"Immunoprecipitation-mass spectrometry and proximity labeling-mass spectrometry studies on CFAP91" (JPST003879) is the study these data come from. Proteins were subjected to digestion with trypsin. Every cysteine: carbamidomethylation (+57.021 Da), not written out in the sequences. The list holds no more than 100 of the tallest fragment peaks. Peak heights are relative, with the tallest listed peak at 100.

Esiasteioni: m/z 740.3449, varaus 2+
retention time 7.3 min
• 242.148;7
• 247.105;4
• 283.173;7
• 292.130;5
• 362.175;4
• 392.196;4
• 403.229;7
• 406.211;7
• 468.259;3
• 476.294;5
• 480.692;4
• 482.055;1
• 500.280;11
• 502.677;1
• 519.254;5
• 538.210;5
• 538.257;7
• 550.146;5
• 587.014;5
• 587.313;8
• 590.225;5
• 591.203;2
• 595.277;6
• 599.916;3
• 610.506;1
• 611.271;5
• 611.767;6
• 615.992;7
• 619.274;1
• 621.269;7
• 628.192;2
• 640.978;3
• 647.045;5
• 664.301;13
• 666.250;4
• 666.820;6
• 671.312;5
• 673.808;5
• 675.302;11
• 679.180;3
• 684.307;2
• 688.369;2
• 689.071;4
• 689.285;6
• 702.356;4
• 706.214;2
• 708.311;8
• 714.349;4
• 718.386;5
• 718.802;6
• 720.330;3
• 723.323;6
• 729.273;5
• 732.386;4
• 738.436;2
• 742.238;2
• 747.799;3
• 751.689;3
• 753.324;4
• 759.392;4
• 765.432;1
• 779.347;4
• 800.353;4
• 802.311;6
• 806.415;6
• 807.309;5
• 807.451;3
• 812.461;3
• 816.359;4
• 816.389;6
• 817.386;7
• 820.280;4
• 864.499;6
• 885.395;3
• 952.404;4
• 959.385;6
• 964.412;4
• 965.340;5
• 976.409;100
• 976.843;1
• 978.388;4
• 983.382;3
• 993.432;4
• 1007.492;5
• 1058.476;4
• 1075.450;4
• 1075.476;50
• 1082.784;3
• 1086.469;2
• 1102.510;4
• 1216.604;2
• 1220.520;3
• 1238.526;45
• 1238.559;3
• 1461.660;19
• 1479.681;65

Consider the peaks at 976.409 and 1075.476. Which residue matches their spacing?
Measured gap 99.067 versus residue mass 99.068: a match to valine (V).

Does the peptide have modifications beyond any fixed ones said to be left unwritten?
No modifications to list.

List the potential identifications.
LQYVCDNSPEVR
Estimated confidence: 99%

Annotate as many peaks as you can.
y3 at 403.229; y4 at 500.280; y5 at 587.313; y7 at 816.389; y8 at 976.409; y9 at 1075.476; y10 at 1238.559; b2 at 242.148; b5 at 664.301; b6 at 779.347; y8-NH3 at 959.385; y10-H2O at 1220.520; y10-NH3^2 at 611.271; y11-NH3^2 at 675.302; p at 1479.681

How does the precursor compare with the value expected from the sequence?
Computed m/z 740.3485, giving -4.8 ppm error.